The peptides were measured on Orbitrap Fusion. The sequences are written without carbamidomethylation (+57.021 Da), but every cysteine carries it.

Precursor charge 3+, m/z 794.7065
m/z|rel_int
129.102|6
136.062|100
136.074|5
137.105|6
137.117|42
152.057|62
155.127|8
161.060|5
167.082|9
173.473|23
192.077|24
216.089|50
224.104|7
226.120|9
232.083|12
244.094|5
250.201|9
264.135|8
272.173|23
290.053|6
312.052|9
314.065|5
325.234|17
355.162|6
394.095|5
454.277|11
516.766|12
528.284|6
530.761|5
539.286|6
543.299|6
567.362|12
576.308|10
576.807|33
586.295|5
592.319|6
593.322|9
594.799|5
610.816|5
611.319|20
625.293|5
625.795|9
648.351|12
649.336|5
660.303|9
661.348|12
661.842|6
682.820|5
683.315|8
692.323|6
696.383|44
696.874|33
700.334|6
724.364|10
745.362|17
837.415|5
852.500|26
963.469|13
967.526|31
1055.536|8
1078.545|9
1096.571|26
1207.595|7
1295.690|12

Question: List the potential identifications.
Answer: IK(+8)NENTEGS(ph)PQEDGVELEGLK(+8), high, 98%

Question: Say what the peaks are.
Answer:
- 137.117: y1-H2O+
- 967.526: y9+
- 852.500: y8+
- 1096.571: y10+
- 325.234: y3+
- 963.469: b9-H3PO4+
- 661.348: y12++
- 567.362: y5+
- 454.277: y4+
- 724.364: y14-H3PO4++
- 250.201: b2+
- 1078.545: y10-H2O+
- 155.127: y1+
- 1207.595: y11-NH3+
- 661.842: y12++ 13C
- 355.162: int PQE
- 530.761: b10-H3PO4++
- 594.799: b11-H3PO4++
- 837.415: b7+

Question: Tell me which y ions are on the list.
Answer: y1, y3, y4, y5, y8, y9, y10 and y12.

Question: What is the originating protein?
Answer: DNA topoisomerase 2-alpha (TOP2A, P11388), residues 1239 to 1259.